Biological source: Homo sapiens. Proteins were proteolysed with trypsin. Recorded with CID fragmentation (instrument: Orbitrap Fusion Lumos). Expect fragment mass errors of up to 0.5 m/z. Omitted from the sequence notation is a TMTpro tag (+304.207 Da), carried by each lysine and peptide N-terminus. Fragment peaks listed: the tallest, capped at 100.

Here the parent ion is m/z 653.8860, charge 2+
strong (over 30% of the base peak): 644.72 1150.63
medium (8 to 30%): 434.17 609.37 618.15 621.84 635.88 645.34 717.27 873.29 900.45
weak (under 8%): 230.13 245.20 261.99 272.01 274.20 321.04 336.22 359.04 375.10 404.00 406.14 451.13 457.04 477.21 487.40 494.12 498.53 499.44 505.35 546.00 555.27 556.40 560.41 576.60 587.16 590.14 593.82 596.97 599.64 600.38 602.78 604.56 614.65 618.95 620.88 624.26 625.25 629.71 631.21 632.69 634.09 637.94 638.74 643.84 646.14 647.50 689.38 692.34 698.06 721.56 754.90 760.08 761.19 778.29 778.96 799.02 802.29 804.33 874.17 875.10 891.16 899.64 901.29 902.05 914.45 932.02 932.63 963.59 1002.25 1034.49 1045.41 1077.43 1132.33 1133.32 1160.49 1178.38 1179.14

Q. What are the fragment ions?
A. 434.17 [b1], 600.38 [b3-H2O], 618.15 [b3], 644.72 [prec-H2O++], 717.27 [b4], 802.29 [y7], 873.29 [y8], 874.17 [y8 13C], 1045.41 [b7], 1132.33 [b8], 1133.32 [b8 13C]

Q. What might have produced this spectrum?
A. EALVSQLSR
How sure: confident, 99%

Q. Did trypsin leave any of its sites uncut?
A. Zero.

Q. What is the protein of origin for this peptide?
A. Myosin-2 (MYH2, Q9UKX2), residues 1301 to 1309.